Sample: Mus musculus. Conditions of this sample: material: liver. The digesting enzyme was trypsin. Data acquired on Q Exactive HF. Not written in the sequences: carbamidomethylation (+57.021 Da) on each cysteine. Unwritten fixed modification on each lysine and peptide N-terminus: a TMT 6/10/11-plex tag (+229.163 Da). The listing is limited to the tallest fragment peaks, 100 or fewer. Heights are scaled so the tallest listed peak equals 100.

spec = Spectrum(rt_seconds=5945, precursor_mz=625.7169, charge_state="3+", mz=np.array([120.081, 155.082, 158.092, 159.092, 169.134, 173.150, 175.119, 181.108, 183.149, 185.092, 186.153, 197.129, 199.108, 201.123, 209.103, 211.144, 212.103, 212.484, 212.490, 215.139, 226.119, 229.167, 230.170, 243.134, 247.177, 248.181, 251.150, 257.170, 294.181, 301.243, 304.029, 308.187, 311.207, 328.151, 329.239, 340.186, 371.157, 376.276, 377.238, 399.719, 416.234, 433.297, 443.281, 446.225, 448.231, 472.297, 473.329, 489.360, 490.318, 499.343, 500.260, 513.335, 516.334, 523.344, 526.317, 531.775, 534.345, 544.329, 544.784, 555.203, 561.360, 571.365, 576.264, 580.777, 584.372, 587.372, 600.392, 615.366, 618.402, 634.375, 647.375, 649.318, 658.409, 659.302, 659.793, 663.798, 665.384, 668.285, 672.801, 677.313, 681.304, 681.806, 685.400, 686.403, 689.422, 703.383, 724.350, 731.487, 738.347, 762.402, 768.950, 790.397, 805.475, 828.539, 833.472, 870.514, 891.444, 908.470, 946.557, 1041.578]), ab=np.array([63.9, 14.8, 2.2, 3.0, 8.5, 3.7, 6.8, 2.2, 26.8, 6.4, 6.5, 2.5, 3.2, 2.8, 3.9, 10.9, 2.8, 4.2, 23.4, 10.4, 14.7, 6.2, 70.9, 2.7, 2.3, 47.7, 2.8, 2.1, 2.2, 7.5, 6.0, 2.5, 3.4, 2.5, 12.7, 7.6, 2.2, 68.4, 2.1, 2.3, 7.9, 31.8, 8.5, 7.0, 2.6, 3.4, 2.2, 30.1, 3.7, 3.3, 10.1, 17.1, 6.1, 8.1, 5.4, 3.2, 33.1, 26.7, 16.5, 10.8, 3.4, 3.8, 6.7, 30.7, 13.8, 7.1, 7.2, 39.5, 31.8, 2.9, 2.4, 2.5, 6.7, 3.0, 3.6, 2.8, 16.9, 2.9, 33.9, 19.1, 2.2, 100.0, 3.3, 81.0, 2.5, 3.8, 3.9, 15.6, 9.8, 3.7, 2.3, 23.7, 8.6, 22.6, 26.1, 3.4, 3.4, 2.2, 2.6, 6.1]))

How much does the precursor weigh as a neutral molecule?
Mass (neutral) 1874.129 Da, computed as (m/z − 1.00728) × 3.

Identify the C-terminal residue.
Lysine (K)

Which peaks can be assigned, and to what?
ion	m/z
imm F	120.08
tag ion	230.17
a1	301.24
b1	329.24
internal-PLE	340.19
y1	376.28
b2	443.28
y2	489.36
a3	516.33
b3-H2O	526.32
b3	544.33
a4	587.37
y3-H2O	600.39
b4	615.37
y3	618.40
a5	658.41
b5	686.40
y4	731.49
a6	805.48
y5	828.54
b6	833.47
b7	946.56

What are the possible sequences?
VNTAAFLTPLELK [secure]

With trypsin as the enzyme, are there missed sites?
There are none.

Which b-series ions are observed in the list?
b1, b2, b3, b4, b5, b6 and b7.

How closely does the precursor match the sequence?
By calculation the m/z is 625.7167, which means an error of +0.3 ppm.